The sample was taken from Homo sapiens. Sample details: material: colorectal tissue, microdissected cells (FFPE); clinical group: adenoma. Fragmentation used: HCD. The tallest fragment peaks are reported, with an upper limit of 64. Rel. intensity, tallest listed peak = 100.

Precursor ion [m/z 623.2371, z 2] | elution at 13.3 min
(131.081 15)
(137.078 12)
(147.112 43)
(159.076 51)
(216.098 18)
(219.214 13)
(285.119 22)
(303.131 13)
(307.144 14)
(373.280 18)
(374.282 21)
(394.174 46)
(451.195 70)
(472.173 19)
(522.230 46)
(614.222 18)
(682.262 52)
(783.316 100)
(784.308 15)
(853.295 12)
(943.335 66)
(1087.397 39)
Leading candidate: TGGSC[+57.0215]TC[+57.0215]AGSC[+57.0215]K
Confidence: 99%
Runners-up: none in contention
Theoretical neutral mass: 1244.4584 Da | Share of listed intensity explained: 88% | Bond coverage: 10 of 11 | Organism: Homo sapiens | Order not shown by the fragments: T1-G2
What each peak is:
147.112 y1
307.144 y2
394.174 y3
451.195 y4
522.230 y5
682.262 y6
783.316 y7
943.335 y8
472.173 y8(2+)
1087.397 y10
159.076 b2
216.098 b3
303.131 b4
285.119 b4-18
131.081 a2
614.222 precursor-18(2+)